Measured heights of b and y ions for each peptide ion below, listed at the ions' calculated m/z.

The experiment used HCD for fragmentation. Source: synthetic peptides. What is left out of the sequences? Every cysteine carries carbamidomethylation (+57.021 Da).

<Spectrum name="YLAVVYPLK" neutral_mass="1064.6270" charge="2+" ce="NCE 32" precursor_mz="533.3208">
<masses>147.113 260.197 277.155 348.192 357.250 447.260 520.313 619.381 718.450 789.487 902.571</masses>
<heights>800 300 4500 1801 7700 300 2800 2300 2300 10000 1200</heights>
<assignment>"y1" "y2" "b2" "b3" "y3" "b4" "y4" "y5" "y6" "y7" "y8"</assignment>
</Spectrum>

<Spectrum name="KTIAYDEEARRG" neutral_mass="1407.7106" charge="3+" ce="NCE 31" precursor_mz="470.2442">
<masses>230.143 294.664 359.186 416.699 459.279 498.231 533.749 590.291 640.815 692.361</masses>
<heights>700 400 1899 200 100 800 2900 5801 10000 100</heights>
<assignment>"y4++" "y5++" "y6++" "y7++" "y4" "y8++" "y9++" "y10++" "y11++" "b6"</assignment>
</Spectrum>

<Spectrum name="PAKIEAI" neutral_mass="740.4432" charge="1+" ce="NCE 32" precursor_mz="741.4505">
<masses>132.102 169.097 203.139 297.192 332.182 410.276 539.319 573.361 610.356 644.398</masses>
<heights>200 2000 400 8901 200 10000 5898 2300 5801 500</heights>
<assignment>"y1" "b2" "y2" "b3" "y3" "b4" "b5" "y5" "b6" "y6"</assignment>
</Spectrum>

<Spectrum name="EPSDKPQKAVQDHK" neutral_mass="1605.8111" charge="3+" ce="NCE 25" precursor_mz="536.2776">
<masses>147.113 227.103 284.172 349.185 399.199 413.233 525.788 527.257 589.836 604.817 626.326 647.349 662.331 690.865 697.363 730.860 739.392 825.458</masses>
<heights>1428 357 10000 1250 357 536 3572 1786 3035 357 2142 893 1964 4285 2856 5181 536 536</heights>
<assignment>"y1" "b2" "y2" "y6++" "y3" "y7++" "y9++" "y4" "y10++" "b11++" "y5" "y11++" "b12++" "y12++" "y6" "b13++" "y13++" "y7"</assignment>
</Spectrum>

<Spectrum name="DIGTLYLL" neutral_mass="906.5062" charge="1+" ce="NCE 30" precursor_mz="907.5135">
<masses>229.118 245.186 286.140 387.187 500.271 663.335 776.419</masses>
<heights>5762 3389 3052 10000 5083 4915 1526</heights>
<assignment>"b2" "y2" "b3" "b4" "b5" "b6" "b7"</assignment>
</Spectrum>

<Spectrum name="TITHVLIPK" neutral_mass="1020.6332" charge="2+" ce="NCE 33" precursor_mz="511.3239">
<masses>147.113 215.139 244.166 316.187 333.203 353.734 357.250 389.745 404.258 453.246 460.800 470.334 552.314 569.402 665.398 706.461 778.482 807.509</masses>
<heights>3301 10000 6899 200 500 800 500 700 2000 1100 200 600 2500 900 7100 700 5698 1899</heights>
<assignment>"y1" "b2" "y2" "b3" "b6++" "y6++" "y3" "b7++" "y7++" "b4" "y8++" "y4" "b5" "y5" "b6" "y6" "b7" "y7"</assignment>
</Spectrum>

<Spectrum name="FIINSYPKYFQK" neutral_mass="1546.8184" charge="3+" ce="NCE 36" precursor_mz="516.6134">
<masses>147.113 261.160 275.171 405.729 422.240 487.261 530.777 585.303 587.798 637.334 644.340 713.398 810.451 973.514 1060.546 1174.589</masses>
<heights>1700 2300 1000 1400 1801 600 500 2700 1801 100 1100 1100 10000 1400 2100 1600</heights>
<assignment>"y1" "b2" "y2" "y6++" "y3" "y7++" "y8++" "y4" "y9++" "b10++" "y10++" "y5" "y6" "y7" "y8" "y9"</assignment>
</Spectrum>

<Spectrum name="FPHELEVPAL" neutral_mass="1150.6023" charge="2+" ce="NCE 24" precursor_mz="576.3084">
<masses>132.102 203.139 300.192 399.260 426.716 475.243 510.761 624.314 753.357 852.425 1020.515</masses>
<heights>1000 200 10000 400 300 3201 1801 200 1100 10000 1899</heights>
<assignment>"y1" "y2" "y3" "y4" "b7++" "b8++" "b9++" "b5" "b6" "b7" "b9"</assignment>
</Spectrum>

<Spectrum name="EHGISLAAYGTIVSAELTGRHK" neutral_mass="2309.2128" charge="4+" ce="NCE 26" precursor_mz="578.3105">
<masses>147.113 147.429 219.111 267.109 354.687 356.217 390.206 437.214 471.738 499.773 500.248 511.279 524.246 549.307 550.772 605.849 637.330 656.373 684.883 700.364 708.367 766.415 779.405 801.934 837.452 942.468 998.538</masses>
<heights>600 200 300 200 900 300 1300 300 300 700 400 900 400 2300 300 1700 1400 2300 10000 200 3301 5298 4900 3501 800 300 300</heights>
<assignment>"y1" "y3+++" "b4++" "b2" "b7++" "y6++" "b8++" "b4" "b9++" "y9++" "b10++" "y14+++" "b5" "y10++" "b11++" "y11++" "b6" "y12++" "y13++" "b14++" "b7" "y14++" "b8" "y15++" "y16++" "b9" "y9"</assignment>
</Spectrum>